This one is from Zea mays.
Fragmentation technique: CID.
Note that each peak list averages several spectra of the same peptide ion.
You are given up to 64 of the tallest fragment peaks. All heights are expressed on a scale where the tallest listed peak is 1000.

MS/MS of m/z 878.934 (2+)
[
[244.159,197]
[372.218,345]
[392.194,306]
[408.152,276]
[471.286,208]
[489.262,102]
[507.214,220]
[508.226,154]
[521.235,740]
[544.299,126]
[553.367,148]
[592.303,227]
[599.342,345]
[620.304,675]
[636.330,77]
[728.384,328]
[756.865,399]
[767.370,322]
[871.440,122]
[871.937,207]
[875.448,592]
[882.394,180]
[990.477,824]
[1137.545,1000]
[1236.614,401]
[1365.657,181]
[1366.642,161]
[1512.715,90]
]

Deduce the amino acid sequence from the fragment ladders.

Taking the precursor at m/z 878.934 with its charge of 2+, we get a neutral mass of 1755.853 Da.

Take water plus a proton (19.018) as the start and read the y series from the C-terminus:
y2 244.159: +225.141 = possibly K + P (order not shown)
y3 372.218: +128.059 = Q
y4 471.286: +99.068 = V
y5 599.342: +128.056 = Q
y6 728.384: +129.042 = E
y7 875.448: +147.064 = F
y8 990.477: +115.029 = D
y9 1137.545: +147.068 = F
y10 1236.614: +99.069 = V
y11 1365.657: +129.043 = E
y12 1512.715: +147.058 = F
MH+ exceeds the last y ion by 244.15, corresponding to an unresolved gap

b-ion series, N-terminus onward, starting at 1.007 (a proton):
b ion 392.194: +391.187 = an unresolved gap
b ion 521.235: +129.041 = E
b ion 620.304: +99.069 = V
b ion 767.370: +147.066 = F
b ion 882.394: +115.024 = D

Result: <244.15>FEVFDFEQVQ<225.141>, incomplete where a mass is shown.

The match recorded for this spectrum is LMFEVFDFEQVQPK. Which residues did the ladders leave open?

The gap of 244.15 is LM, calculated 244.125.
The gap of 225.141 is PK, calculated 225.148.
Total: 1755.854 Da calculated, 1755.853 Da from the precursor.

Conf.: very strong
Peaks accounted for: y2 at 244.159, y3 at 372.218, y4 at 471.286, y5 at 599.342, y6 at 728.384, y7 at 875.448, y8 at 990.477, y9 at 1137.545, y10 at 1236.614, y11 at 1365.657, y12 at 1512.715, y12^2+ at 756.865, b3 at 392.194, b4 at 521.235, b5 at 620.304, b6 at 767.370, b7 at 882.394, a5 at 592.303, internal MFE at 408.152, internal MFEV at 507.214, internal MFEV isotope at 508.226, y11 isotope at 1366.642